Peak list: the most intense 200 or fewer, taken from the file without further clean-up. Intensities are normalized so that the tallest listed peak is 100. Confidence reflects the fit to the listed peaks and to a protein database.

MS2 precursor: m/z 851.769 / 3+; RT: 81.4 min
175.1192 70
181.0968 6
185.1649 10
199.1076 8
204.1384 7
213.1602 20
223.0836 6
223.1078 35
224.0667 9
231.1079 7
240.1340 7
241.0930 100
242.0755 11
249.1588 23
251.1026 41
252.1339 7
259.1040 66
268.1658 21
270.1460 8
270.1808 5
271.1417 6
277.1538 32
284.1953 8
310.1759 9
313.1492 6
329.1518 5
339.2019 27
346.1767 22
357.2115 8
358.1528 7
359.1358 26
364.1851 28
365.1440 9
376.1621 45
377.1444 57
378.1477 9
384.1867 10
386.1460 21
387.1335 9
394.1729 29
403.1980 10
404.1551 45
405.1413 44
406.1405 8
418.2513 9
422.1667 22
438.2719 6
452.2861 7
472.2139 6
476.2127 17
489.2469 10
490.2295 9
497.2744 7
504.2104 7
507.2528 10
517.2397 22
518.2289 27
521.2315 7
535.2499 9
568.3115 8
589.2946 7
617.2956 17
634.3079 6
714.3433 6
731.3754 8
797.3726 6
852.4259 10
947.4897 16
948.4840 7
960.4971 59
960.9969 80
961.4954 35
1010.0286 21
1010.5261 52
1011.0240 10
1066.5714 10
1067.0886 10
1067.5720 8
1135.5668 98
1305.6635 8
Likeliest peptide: GNSYIVPTANLAYIELGTEESRR
Confidence in the match: 90%
Modifications: none | Elemental formula: C111H177N31O38 | Theoretical neutral mass: 2552.2871 Da | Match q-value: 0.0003
Peak assignments: 175.12 y1, 231.11 a3, 241.09 b3-H2O, 242.08 b3-NH3, 252.13 PTA-H2O internal, 259.10 b3, 270.15 PTA internal, 346.18 SYI-H2O internal, 364.19 SYI internal, 365.14 NSY internal, 384.19 PTAN internal, 394.17 a4, 404.16 b4-H2O, 405.14 b4-NH3, 406.14 b4-NH3 isotope, 418.25 y3, 422.17 b4, 497.27 PTANL internal, 507.25 a5, 517.24 b5-H2O, 518.23 b5-NH3, 535.25 b5, 568.31 PTANLA internal, 617.30 b6-NH3, 714.34 b7-NH3, 731.38 b7, 947.49 y8, 960.50 y17++, 961.00 y17++ isotope, 961.50 y17++ 2nd isotope, 1010.03 y18++, 1066.57 y19++

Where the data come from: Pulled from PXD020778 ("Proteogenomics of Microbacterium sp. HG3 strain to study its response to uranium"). The sample was taken from Microbacterium sp. The enzyme used for digestion was trypsin. The peptides were measured on Q Exactive HF.